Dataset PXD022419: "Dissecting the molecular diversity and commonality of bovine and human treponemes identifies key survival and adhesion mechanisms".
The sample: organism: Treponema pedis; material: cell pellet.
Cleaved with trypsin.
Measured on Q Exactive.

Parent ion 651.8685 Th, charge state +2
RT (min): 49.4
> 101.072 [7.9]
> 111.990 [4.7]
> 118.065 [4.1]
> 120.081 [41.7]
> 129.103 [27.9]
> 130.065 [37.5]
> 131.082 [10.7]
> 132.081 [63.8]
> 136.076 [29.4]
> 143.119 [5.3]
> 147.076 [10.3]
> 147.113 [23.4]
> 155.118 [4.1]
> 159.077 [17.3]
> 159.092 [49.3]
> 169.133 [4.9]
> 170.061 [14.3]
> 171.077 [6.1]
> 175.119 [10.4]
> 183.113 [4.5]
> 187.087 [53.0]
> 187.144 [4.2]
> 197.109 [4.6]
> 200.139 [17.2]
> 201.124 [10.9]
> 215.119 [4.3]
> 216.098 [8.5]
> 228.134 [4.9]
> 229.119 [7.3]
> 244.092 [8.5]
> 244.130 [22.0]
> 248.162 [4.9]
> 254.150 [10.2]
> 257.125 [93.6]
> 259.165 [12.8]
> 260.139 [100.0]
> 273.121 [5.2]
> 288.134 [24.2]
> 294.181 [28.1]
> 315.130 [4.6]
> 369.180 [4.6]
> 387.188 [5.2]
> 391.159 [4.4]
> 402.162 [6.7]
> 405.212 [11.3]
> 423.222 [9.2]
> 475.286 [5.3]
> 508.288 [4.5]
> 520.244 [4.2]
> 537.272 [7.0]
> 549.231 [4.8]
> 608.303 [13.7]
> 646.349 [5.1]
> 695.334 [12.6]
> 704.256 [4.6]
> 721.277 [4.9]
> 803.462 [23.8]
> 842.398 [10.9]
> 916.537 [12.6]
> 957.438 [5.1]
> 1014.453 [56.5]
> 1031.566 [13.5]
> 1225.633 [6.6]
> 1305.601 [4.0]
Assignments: 147.113 [y1 +K]; 248.162 [y2 +T]; 475.286 [y4 +NL]; 803.462 [y7 +SQL]; 916.537 [y8 +I]; 1031.566 [y9 +D]; 159.077 [b2 +GT]; 387.188 [b4 +ID]; 129.103 [y1-18]; 254.150 [b3-18]; 369.180 [b4-18]; 131.082 [a2]; 101.072 [immonium Q]
Putative peptide: GTIDISQLNLTK
Match confidence: 0.90
Modifications: none
Elemental formula: C56H99N15O20
Share of listed intensity explained: 16%
Bond coverage: 7 of 11
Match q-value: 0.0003
Precursor neutral mass: 1301.722 Da
Stretches of unproven order: G1-T2, S6-L8, N9-L10
Probable second peptide in the scan: TWGDFSANEFK (2+), giving 288.134 [b2]; 294.181 [y2]; 423.222 [y3]; 608.303 [y5]; 695.334 [y6]; 957.438 [y8]; 1014.453 [y9]